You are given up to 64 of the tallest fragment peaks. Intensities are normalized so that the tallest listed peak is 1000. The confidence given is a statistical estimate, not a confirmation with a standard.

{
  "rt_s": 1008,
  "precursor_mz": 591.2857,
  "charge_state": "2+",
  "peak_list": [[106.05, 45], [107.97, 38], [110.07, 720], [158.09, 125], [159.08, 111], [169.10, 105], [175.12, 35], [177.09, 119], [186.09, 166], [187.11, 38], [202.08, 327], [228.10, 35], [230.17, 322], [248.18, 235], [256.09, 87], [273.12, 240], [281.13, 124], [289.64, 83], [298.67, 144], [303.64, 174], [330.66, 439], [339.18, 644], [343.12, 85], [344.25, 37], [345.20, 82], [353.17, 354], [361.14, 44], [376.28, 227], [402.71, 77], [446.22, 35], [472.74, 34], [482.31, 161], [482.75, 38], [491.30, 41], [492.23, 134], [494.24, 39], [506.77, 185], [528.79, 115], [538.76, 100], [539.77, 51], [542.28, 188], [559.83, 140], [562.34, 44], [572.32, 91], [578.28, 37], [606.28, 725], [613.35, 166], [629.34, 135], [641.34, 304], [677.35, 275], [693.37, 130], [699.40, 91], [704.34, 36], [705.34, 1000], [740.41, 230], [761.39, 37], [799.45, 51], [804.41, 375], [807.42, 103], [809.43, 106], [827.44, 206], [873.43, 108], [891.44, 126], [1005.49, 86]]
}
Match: [+229.1629]-DM[+15.9949]NVVSNAS - high, 99%
Mods: a TMT 6/10/11-plex tag on the N-terminus and oxidation on M2
Chemical formula: C44[13C]4H81N12[15N]O19S
Monoisotopic mass: 1180.5597 Da
Share of listed intensity explained: 43%
Neutral mass: 1180.557 Da
Order taken from the database: none
Annotated peaks:
106.05 y1
159.08 y2-18
177.09 y2
230.17 whole tag
273.12 y3-18
345.20 b1
361.14 y4-17
492.23 b2
542.28 b3-64
578.28 a3
606.28 b3
641.34 b4-64
677.35 a4
705.34 b4
740.41 b5-64
804.41 b5
827.44 b6-64
873.43 b6-18
891.44 b6
1005.49 b7

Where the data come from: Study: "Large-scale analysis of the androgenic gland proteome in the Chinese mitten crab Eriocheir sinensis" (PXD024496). The sample derives from Eriocheir sinensis. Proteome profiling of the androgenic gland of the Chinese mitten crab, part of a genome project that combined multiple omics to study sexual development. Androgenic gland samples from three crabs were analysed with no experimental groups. Conditions of this sample: material: androgenic gland. Protein digestion was performed with trypsin. Mass spectrometer Q Exactive HF, fragmentation HCD.